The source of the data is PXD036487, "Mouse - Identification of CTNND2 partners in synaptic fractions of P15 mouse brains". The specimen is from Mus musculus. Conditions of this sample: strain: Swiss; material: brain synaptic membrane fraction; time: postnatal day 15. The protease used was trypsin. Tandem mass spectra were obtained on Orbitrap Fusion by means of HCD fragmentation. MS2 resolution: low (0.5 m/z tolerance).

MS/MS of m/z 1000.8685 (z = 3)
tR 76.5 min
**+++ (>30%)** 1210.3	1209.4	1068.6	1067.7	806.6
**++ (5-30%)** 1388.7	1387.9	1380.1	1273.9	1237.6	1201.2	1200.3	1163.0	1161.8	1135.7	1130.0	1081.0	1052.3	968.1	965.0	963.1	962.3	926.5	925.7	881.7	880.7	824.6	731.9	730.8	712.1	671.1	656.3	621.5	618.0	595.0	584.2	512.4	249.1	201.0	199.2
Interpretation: ILGGNEPGEPIYIGHIVPLGAADTDGRLR
Match probability: 90%
Modified residues: none
Theoretical neutral mass: 2999.5829 Da
Mass error: +0.3 ppm
Bond coverage: 7 of 28
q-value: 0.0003
Source protein: Membrane-associated guanylate kinase, WW and PDZ domain-containing protein 1 (Magi1, Q6RHR9)
Neutral mass: 2999.584 Da
Interpreted peaks: 199.2 (a2), 584.2 (b6), 621.5 (y12^2+), 671.1 (y13^2+), 712.1 (y20^3+), 806.6 (y23^3+), 824.6 (y16^2+), 880.7 (b17^2+), 925.7 (y27^3+), 1067.7 (y20^2+), 1200.3 (y23-H2O^2+), 1209.4 (y23^2+), 1273.9 (y24^2+), 1387.9 (y27^2+)